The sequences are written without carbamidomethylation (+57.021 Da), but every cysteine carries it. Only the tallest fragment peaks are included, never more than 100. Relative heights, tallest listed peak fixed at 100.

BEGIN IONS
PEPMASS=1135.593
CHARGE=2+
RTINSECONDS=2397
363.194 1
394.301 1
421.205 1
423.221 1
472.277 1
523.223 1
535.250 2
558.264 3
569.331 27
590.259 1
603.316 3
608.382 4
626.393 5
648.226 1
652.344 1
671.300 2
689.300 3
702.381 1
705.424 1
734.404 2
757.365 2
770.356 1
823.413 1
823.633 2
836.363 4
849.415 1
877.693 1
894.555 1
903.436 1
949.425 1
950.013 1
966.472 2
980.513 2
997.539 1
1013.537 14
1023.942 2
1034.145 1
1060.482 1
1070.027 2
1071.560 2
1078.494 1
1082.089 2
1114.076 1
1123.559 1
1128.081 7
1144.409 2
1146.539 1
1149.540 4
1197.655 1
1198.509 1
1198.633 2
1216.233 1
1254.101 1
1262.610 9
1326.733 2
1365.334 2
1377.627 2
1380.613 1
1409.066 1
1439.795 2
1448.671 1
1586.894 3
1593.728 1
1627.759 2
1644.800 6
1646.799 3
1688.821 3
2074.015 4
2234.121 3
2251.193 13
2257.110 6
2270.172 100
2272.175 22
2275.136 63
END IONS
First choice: ILLQGTPVAQMTEDAVDAERL [medium]
Fragment ions:
603.316: y5
608.382: b6-H2O
626.393: b6
702.381: y6
705.424: b7-H2O
1070.027: b20++
1377.627: y12
1448.671: y13
1627.759: y15-NH3
1644.800: y15
2270.172: p

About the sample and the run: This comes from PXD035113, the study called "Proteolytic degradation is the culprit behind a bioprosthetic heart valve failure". The sample derives from Homo sapiens. Enzyme used for proteolysis: trypsin. MS instrument: maXis.